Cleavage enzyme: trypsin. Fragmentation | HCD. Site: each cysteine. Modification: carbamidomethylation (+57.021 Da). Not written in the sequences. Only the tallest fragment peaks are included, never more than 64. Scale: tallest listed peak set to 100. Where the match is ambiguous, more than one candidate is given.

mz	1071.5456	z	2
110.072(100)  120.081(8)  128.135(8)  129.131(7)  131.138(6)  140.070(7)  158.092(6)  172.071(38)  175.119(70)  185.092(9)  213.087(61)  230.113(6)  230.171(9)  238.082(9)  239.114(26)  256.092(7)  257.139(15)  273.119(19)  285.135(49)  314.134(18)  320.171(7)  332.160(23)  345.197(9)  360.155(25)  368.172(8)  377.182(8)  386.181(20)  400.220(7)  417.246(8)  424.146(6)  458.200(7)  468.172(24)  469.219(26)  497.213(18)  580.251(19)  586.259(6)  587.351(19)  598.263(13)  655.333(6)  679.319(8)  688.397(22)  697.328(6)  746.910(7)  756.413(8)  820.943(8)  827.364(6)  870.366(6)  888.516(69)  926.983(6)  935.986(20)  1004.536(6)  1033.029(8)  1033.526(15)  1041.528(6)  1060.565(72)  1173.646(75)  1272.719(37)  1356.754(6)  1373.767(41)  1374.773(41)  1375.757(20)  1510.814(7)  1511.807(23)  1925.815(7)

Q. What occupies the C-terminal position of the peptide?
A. Arginine, written R.

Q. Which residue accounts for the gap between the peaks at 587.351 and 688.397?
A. Spacing 101.046 -> threonine (T), residue mass 101.048.

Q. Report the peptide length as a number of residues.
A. A total of 19 residues.

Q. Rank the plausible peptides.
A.
1. [Carbamyl]-QTPDFHTVIGDTVTGLLER - 99%

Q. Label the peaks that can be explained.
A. 110.072: Imm-H, 120.081: Imm-F, 158.092: y1-NH3, 172.071: b1, 175.119: y1, 185.092: int. PD-CO, 213.087: int. PD, 239.114: int. HT, 256.092: b2-NH3, 257.139: int. FH-CO, 273.119: b2, 285.135: int. FH, 314.134: int. TPD, 360.155: int. PDF, 368.172: int. FHT-H2O, 386.181: int. FHT, 400.220: y3-NH3, 417.246: y3, 468.172: b4-NH3, 497.213: int. PDFH, 587.351: y5, 598.263: int. PDFHT, 688.397: y6, 697.328: int. PDFHTV, 746.910: y14-H2O 2+, 820.943: y15-NH3 2+, 870.366: b7, 888.516: y8, 926.983: y17-NH3 2+, 1060.565: y10, 1173.646: y11, 1272.719: y12, 1356.754: y13-NH3, 1373.767: y13, 1374.773: y13 isotope, 1510.814: y14

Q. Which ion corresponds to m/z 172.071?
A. The ion b1 accounts for m/z 172.071: the first residue (Q), charge 1+.

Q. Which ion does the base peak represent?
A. For m/z 110.072, the assignment is Imm-H: the immonium ion of histidine.

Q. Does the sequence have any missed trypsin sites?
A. There are none.